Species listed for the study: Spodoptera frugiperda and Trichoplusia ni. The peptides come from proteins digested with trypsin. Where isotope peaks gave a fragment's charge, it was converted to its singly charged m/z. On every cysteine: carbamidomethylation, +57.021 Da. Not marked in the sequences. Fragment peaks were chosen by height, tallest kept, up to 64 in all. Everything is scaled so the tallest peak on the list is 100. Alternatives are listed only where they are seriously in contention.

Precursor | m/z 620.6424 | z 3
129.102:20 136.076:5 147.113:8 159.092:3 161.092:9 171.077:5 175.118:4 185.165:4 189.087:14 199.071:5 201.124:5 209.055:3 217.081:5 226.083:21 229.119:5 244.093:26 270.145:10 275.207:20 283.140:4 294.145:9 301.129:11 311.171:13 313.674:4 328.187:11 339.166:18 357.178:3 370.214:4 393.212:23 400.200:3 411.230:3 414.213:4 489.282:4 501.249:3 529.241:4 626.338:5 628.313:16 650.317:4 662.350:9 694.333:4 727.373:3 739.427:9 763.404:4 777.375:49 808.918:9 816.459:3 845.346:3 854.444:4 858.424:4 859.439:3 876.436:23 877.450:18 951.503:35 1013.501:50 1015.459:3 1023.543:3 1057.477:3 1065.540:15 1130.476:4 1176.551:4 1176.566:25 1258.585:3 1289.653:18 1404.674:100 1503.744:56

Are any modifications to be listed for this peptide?
Yes. The peptide carries the following: deamidation on N10.

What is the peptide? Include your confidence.
ENLVDLYHVN[Deamidated]GTNDKK
Match probability: 98%

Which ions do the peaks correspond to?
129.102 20 y1-H2O
136.076 5 immonium Y
147.113 8 y1
159.092 3 unassigned
161.092 9 unassigned
171.077 5 unassigned
175.118 4 unassigned
185.165 4 unassigned
189.087 14 unassigned
199.071 5 unassigned
201.124 5 int DL-CO
209.055 3 unassigned
217.081 5 unassigned
226.083 21 b2-H2O
229.119 5 int DL
244.093 26 b2
270.145 10 unassigned
275.207 20 y2
283.140 4 unassigned
294.145 9 unassigned
301.129 11 int YH
311.171 13 unassigned
313.674 4 unassigned
328.187 11 int LVD
339.166 18 b3-H2O
357.178 3 b3
370.214 4 unassigned
393.212 23 unassigned
400.200 3 int YHV
411.230 3 unassigned
414.213 4 int LYH
489.282 4 unassigned
501.249 3 unassigned
529.241 4 int DLYH
626.338 5 unassigned
628.313 16 unassigned
650.317 4 unassigned
662.350 9 y6
694.333 4 y12-NH3^2+
727.373 3 unassigned
739.427 9 unassigned
763.404 4 unassigned
777.375 49 y7
808.918 9 y14^2+
816.459 3 unassigned
845.346 3 unassigned
854.444 4 unassigned
858.424 4 y8-H2O
859.439 3 unassigned
876.436 23 y8
877.450 18 unassigned
951.503 35 unassigned
1013.501 50 y9
1015.459 3 unassigned
1023.543 3 unassigned
1057.477 3 unassigned
1065.540 15 b9-H2O
1130.476 4 unassigned
1176.551 4 unassigned
1176.566 25 y10
1258.585 3 unassigned
1289.653 18 y11
1404.674 100 y12
1503.744 56 y13

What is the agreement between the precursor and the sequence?
The calculated value is m/z 620.6426, and the resulting error is -0.4 ppm.